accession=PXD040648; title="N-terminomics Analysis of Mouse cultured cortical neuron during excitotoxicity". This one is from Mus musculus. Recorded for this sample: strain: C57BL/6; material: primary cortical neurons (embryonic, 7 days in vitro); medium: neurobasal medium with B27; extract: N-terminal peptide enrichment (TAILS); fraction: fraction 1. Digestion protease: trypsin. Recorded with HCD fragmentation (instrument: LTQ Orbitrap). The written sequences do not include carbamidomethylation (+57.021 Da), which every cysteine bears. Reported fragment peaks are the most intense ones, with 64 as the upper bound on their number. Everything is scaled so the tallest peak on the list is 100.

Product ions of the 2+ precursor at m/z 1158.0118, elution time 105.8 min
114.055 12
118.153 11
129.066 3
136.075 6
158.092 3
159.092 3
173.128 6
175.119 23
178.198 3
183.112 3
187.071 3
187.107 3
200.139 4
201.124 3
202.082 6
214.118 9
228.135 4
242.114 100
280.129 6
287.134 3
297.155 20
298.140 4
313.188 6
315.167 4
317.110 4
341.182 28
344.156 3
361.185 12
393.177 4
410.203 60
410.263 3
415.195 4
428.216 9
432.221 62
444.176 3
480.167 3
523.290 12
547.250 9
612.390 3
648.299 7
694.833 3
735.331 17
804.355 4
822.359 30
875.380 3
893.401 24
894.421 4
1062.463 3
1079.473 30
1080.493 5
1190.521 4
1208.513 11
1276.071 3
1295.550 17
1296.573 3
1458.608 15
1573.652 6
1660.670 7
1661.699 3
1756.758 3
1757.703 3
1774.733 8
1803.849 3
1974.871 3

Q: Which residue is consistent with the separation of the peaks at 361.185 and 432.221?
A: The distance between the peaks is 71.036, which fits the residue mass of alanine (A), 71.037.

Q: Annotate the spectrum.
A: [(175.119, "y(1) +R"), (361.185, "y(3) +GE"), (432.221, "y(4) +A"), (547.250, "y(5) +D"), (648.299, "y(6) +T"), (735.331, "y(7) +S"), (822.359, "y(8) +S"), (893.401, "y(9) +A"), (1079.473, "y(10) +W"), (1208.513, "y(11) +E"), (1295.550, "y(12) +S"), (1458.608, "y(13) +Y"), (1573.652, "y(14) +D"), (1660.670, "y(15) +S"), (1774.733, "y(16) +N"), (114.055, "b(1) +[Acetyl]-A"), (242.114, "b(2) +Q"), (341.182, "b(3) +V"), (428.216, "b(4) +S"), (158.092, "y(1)-NH3"), (287.134, "y(2)-NH3"), (344.156, "y(3)-NH3"), (415.195, "y(4)-NH3"), (804.355, "y(8)-H2O"), (875.380, "y(9)-H2O"), (1062.463, "y(10)-NH3"), (1190.521, "y(11)-H2O"), (1757.703, "y(16)-NH3"), (410.203, "b(4)-H2O"), (523.290, "b(5)-H2O"), (214.118, "a(2)"), (313.188, "a(3)"), (129.066, "internal AG"), (173.128, "internal SI-CO"), (183.112, "internal SI-H2O"), (187.071, "internal DA"), (187.107, "internal VS"), (200.139, "internal QV-CO"), (201.124, "internal SI"), (202.082, "internal NS"), (228.135, "internal QV"), (297.155, "internal QVS-H2O"), (315.167, "internal QVS"), (317.110, "internal NSD"), (136.075, "imm Y"), (159.092, "imm W")]

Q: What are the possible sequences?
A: [Acetyl]-AQVSINSDYSEWASSTDAGER - almost certain

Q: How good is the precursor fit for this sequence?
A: Error +4.5 ppm vs. calculated m/z 1158.0066.

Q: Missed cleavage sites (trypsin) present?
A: Zero.